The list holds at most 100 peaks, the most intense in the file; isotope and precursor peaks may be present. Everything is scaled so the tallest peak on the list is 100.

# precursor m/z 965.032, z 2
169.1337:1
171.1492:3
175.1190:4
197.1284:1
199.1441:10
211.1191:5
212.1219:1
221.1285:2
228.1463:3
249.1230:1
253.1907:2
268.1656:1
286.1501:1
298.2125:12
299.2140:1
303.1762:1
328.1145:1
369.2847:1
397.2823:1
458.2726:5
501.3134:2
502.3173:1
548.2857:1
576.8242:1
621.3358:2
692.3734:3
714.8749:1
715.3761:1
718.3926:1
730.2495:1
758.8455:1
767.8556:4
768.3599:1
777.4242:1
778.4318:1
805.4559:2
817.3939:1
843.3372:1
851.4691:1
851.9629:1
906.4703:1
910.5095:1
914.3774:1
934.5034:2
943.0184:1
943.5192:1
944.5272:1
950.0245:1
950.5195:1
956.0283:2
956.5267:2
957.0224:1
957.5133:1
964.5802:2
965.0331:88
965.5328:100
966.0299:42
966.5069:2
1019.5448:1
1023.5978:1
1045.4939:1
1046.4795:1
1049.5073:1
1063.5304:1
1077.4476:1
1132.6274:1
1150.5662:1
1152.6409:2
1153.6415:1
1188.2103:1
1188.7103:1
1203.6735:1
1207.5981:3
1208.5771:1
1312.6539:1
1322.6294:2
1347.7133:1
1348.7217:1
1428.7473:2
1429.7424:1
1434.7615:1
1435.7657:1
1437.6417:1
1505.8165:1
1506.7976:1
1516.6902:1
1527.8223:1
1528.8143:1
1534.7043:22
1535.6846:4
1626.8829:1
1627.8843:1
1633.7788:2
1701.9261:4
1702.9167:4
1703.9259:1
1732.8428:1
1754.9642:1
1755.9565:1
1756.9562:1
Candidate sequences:
1) ARPVASGSALLEFEVVQR	99%
Chemical formula: C85H141N25O26; Theoretical neutral mass: 1928.0480 Da; Protein match: ABM domain-containing protein (FRAAL1712, Q0RQ12); Species: Frankia alni; Neutral mass: 1928.049 Da
Interpreted peaks: y(1) +R at 175.1190 | y(2) +Q at 303.1762 | y(4) +VV at 501.3134 | y(6) +FE at 777.4242 | y(7) +E at 906.4703 | y(8) +L at 1019.5448 | y(9) +L at 1132.6274 | y(10) +A at 1203.6735 | y(12) +GS at 1347.7133 | y(13) +S at 1434.7615 | y(14) +A at 1505.8165 | y(16) +PV at 1701.9261 | y(16)^2 at 851.4691 | b(2) +AR at 228.1463 | b(10) at 910.5095 | b(11) +L at 1023.5978 | b(12) +E at 1152.6409 | b(12)^2 at 576.8242 | b(14) +FE at 1428.7473 | b(14)^2 at 714.8749 | b(15) +V at 1527.8223 | b(16) +V at 1626.8829 | b(17) +Q at 1754.9642 | y(2)-NH3 at 286.1501 | b(2)-NH3 at 211.1191 | prec-H2O^2 at 956.0283 | prec^2 at 965.0331 | internal PVA at 268.1656 | b(2)-NH3 iso1 at 212.1219 | y(4) iso1 at 502.3173 | b(14)^2 iso1 at 715.3761 | y(6) iso1 at 778.4318 | prec-H2O^2 iso1 at 956.5267 | prec-H2O^2 iso2 at 957.0224 | prec^2 iso1 at 965.5328 | prec^2 iso2 at 966.0299 | b(12) iso1 at 1153.6415 | y(12) iso1 at 1348.7217 | b(14) iso1 at 1429.7424 | y(13) iso1 at 1435.7657 | b(15) iso1 at 1528.8143 | b(16) iso1 at 1627.8843 | y(16) iso1 at 1702.9167 | y(16) iso2 at 1703.9259 | b(17) iso1 at 1755.9565 | b(17) iso2 at 1756.9562
Probable co-eluting peptide: VVVVPDDGSEEIAYPVSR (2+, m/z 965.99): b(2) at 199.1441 | b(3) at 298.2125 | b(4) at 397.2823 | y(4) at 458.2726 | y(5) at 621.3358 | y(6) at 692.3734 | y(7) at 805.4559 | y(8) at 934.5034 | y(11) at 1207.5981 | y(12) at 1322.6294 | y(13) at 1437.6417 | y(14) at 1534.7043 | y(15) at 1633.7788 | y(16) at 1732.8428

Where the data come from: Sampled organism(s): Frankia alni ACN14a. Proteins were proteolysed with trypsin. Mass spectrometer: Q Exactive.